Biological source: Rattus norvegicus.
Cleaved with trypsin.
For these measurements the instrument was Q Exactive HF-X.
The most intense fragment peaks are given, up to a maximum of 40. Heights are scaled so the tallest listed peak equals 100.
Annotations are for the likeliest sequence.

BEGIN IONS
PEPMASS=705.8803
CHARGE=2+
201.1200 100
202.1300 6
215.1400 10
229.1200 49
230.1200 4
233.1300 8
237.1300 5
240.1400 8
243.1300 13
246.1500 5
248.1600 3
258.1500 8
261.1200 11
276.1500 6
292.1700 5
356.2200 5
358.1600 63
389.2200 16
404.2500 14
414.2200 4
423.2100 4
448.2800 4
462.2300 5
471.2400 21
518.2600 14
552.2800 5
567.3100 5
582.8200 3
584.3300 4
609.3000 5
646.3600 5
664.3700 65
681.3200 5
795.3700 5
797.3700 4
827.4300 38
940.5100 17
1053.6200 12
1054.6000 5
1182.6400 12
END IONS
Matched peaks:
  276.1500 y2 +EK
  404.2500 y3 +K
  567.3100 y4 +Y
  664.3700 y5 +P
  827.4300 y6 +Y
  414.2200 y6²⁺
  940.5100 y7 +L
  1182.6400 y9 +EL
  229.1200 b2 +DI
  358.1600 b3 +E
  471.2400 b4 +L
  584.3300 b5 +L
  258.1500 y2-H2O
  646.3600 y5-H2O
  582.8200 y9-H2O²⁺
  201.1200 a2
  356.2200 internal IEL
  389.2200 internal PYK
  518.2600 internal PYKE
  552.2800 internal YPYK
Sequence: DIELLYPYKEK (99%)
Chemical formula: C67H103N13O20
Theoretical neutral mass: 1409.7442 Da
Bonds covered: 8 of 10
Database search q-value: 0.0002
Protein match: Epoxide hydrolase 1 (Ephx1, P07687)
Position in protein: 278-288
Organism: Rattus norvegicus
Residues the ladder does not order: D1-I2, E10-K11